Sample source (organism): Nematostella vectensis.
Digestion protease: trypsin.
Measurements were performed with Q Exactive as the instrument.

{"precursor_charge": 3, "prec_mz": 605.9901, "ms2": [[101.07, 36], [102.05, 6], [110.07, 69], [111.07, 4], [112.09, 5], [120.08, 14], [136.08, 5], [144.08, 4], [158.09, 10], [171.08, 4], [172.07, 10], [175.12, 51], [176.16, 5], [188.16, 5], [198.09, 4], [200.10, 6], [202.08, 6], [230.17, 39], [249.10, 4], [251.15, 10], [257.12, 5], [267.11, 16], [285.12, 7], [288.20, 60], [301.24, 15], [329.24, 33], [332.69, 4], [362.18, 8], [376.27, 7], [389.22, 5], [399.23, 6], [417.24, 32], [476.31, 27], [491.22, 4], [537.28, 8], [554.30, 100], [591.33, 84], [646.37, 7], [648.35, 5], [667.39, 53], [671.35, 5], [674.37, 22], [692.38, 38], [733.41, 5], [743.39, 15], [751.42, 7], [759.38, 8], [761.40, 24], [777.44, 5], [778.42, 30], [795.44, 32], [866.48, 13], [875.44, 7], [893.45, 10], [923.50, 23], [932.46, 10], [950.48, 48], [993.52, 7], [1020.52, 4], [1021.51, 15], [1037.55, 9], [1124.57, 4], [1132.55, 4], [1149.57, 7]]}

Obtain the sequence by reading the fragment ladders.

The neutral mass of the precursor (m/z 605.9901, 3+) is 1814.948 Da.

The y-ion series, read from the C-terminus, with a start of 19.018 (water plus a proton):
y1 175.12: +156.10 = R
y2 288.20: +113.08 = L/I
y3 417.24: +129.04 = E
y4 554.30: +137.06 = H
y5 667.39: +113.09 = L/I
y6 795.44: +128.05 = Q
y7 866.48: +71.04 = A
y8 923.50: +57.02 = G
y9 1037.55: +114.05 = N
y10 1124.57: +87.02 = S
Delta mass, final y ion to intact peptide (MH+): 691.39 = a gap, left open

b ladder from the N-terminus, baseline proton = 1.007:
b1 329.24: +328.23 = V with the terminal +229.16
b2 476.31: +147.07 = F
b3 591.33: +115.02 = D
b4 692.38: +101.05 = T
b6 893.45: +201.07 = a gap that fits N + S (order open)
b7 950.48: +57.03 = G
b8 1021.51: +71.03 = A
b9 1149.57: +128.06 = Q

The match is (+229.16)-VFDTSNGAQLHELR (calculated mass 1814.948 Da). These steps cannot tell L from I.

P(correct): 0.99
Interpreted peaks:
* 101.07 = imm Q
* 102.05 = imm E
* 110.07 = imm H
* 111.07 = imm H isotope
* 112.09 = imm R-NH3
* 120.08 = imm F
* 144.08 = internal NG-CO
* 158.09 = y1-NH3
* 172.07 = internal NG
* 175.12 = y1
* 200.10 = internal AQ
* 202.08 = internal SN
* 230.17 = intact tag
* 249.10 = internal HE-H2O
* 251.15 = internal LH
* 257.12 = internal GAQ
* 267.11 = internal HE
* 288.20 = y2
* 301.24 = a1
* 329.24 = b1
* 389.22 = y6-H2O 2+
* 399.23 = y3-H2O
* 417.24 = y3
* 476.31 = b2
* 537.28 = y4-NH3
* 554.30 = y4
* 591.33 = b3
* 667.39 = y5
* 674.37 = b4-H2O
* 692.38 = b4
* 761.40 = b5-H2O
* 777.44 = y6-H2O
* 778.42 = y6-NH3
* 795.44 = y6
* 866.48 = y7
* 875.44 = b6-H2O
* 893.45 = b6
* 923.50 = y8
* 932.46 = b7-H2O
* 950.48 = b7
* 993.52 = a8
* 1020.52 = y9-NH3
* 1021.51 = b8
* 1037.55 = y9
* 1124.57 = y10
* 1132.55 = b9-NH3
* 1149.57 = b9